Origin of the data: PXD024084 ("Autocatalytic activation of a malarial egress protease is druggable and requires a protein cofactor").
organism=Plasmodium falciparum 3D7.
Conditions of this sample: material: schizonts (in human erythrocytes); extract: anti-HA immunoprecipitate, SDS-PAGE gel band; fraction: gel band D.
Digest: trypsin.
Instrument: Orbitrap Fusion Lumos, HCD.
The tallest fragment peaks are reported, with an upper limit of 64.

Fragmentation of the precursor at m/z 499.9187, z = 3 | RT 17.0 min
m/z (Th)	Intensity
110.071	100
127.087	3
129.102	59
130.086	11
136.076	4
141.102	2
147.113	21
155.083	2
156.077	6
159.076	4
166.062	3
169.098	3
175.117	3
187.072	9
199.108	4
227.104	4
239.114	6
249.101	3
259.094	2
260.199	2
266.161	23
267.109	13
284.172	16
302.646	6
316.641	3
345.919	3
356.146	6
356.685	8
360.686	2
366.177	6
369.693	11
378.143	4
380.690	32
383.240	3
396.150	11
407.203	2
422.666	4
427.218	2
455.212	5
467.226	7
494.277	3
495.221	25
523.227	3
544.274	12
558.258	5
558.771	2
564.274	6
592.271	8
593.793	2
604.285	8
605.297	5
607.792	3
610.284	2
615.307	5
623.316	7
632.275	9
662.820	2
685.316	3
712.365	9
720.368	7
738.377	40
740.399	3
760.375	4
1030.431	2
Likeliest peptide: HEEVHKPEEVHK
Chance of being right: 99%
Mods: none
Elemental formula: C65H100N20O21
Intensity explained: 79%
Bond coverage: 8 of 11
Protein's organism: Plasmodium falciparum
Precursor neutral mass: 1496.734 Da
Order taken from the database: H1-E2, P7-E9
Annotation:
| m/z | ion |
|---|---|
| 110.07 | immonium H |
| 129.10 | y1-H2O |
| 738.38 | y6 |
| 380.69 | b6 2+ |
| 495.22 | b4 |
| 266.16 | y2-H2O |
| 147.11 | y1 |
| 284.17 | y2 |
| 267.11 | b2 |
| 130.09 | y1-NH3 |
| 369.69 | y6 2+ |
| 396.15 | b3 |
| 632.28 | b5 |
| 604.29 | a5 |
| 592.27 | int. PEEVH |
| 720.37 | y6-H2O |
| 623.32 | y5-H2O |
| 467.23 | a4 |
| 239.11 | a2 |
| 356.15 | int. PEE |
| 366.18 | int. EVH |
| 455.21 | int. PEEV |
| 558.26 | b9 2+ |
| 227.10 | int. PE |
| 760.38 | b6 |
| 199.11 | int. PE-CO |
| 378.14 | b3-H2O |
| 494.28 | y4-H2O |
| 607.79 | b10 2+ |
| 316.64 | b5 2+ |
| 383.24 | y3 |
| 249.10 | b2-H2O |
| 360.69 | y6-H2O 2+ |
| 259.09 | int. EE |